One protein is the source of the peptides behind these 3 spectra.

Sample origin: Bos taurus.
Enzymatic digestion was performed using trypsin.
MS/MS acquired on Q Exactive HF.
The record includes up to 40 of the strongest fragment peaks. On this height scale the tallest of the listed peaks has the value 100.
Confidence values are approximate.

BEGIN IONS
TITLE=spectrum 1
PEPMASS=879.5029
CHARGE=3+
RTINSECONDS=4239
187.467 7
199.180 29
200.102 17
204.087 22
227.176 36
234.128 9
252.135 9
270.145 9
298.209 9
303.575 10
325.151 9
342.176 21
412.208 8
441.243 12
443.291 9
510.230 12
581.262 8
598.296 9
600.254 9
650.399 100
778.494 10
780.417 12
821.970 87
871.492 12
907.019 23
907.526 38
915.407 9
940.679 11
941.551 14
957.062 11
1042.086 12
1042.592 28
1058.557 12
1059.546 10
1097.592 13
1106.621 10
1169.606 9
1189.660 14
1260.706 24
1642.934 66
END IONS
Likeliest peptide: LLAQQGNVAVPATLAFTYKPPAPLR
Conf.: 0.99
Peak identities: a2 at 199.180; internal-AQ at 200.102; b2 at 227.176; internal-PAT-18 at 252.135; internal-PAT at 270.145; b3 at 298.209; internal-GNVA at 342.176; internal-LAQQ at 441.243; y6 at 650.399; y7 at 778.494; y15^2 at 821.970; y16^2 at 871.492; y17^2 at 907.019; y17^2 13C at 907.526; y8 at 941.551; y20^2 at 1042.086; y9 at 1042.592; y21-17^2 at 1097.592; y10 at 1189.660; y11 at 1260.706; y15 at 1642.934

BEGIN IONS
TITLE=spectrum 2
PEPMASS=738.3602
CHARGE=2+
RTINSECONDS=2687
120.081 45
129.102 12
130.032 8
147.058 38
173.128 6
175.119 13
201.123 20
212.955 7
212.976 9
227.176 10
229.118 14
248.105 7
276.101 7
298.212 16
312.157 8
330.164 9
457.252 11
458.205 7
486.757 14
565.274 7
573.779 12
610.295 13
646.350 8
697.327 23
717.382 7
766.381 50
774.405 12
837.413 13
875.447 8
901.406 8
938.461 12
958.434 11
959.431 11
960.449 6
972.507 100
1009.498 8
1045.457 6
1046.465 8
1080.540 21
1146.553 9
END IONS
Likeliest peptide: DLTC[+71.0371]PTGASAELAR
Conf.: 0.99
Peak identities: y1 at 175.119; a2 at 201.123; b2 at 229.118; b3-18 at 312.157; b3 at 330.164; y10^2 at 486.757; y11-17^2 at 565.274; y11^2 at 573.779; y6 at 646.350; y7 at 717.382; y8 at 774.405; y9 at 875.447; y10 at 972.507; y11 at 1146.553
Apparently also in the isolation window: LLAVAATAPPDAPNR (2+), giving b2 at 227.176; b3 at 298.212; y4 at 457.252; y7 at 766.381; y8 at 837.413; y9 at 938.461; y10 at 1009.498; y11 at 1080.540

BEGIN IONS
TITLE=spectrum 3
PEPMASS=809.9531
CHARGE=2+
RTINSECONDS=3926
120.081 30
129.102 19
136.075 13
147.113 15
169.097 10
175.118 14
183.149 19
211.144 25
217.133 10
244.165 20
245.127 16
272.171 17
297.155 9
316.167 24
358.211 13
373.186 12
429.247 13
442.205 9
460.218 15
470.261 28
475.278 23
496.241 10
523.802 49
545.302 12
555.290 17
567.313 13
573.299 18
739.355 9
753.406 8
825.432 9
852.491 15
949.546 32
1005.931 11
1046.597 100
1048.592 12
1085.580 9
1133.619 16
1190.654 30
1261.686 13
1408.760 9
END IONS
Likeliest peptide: LPFAGSPPPGPELALR
Conf.: 0.99
Peak identities: imm(F) at 120.081; y1 at 175.118; a2 at 183.149; b2 at 211.144; internal-PF-28 at 217.133; internal-PF at 245.127; internal-PFA at 316.167; b3 at 358.211; internal-PFAG at 373.186; b4 at 429.247; internal-PFAGS at 460.218; y9^2 at 475.278; y10^2 at 523.802; b6-18 at 555.290; y11^2 at 567.313; b6 at 573.299; y15^2 at 753.406; y8 at 852.491; y9 at 949.546; y10 at 1046.597; y11 at 1133.619; y12 at 1190.654; y13 at 1261.686; y14 at 1408.760

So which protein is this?
Carnosine synthase 1 (CARNS1, A0AAA9TNE9).

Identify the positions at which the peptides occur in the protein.
DLTCPTGASAELAR (209-222), LLAQQGNVAVPATLAFTYKPPAPLR (233-257), LPFAGSPPPGPELALR (353-368).

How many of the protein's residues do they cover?
Covered residues: 55/964 (6%).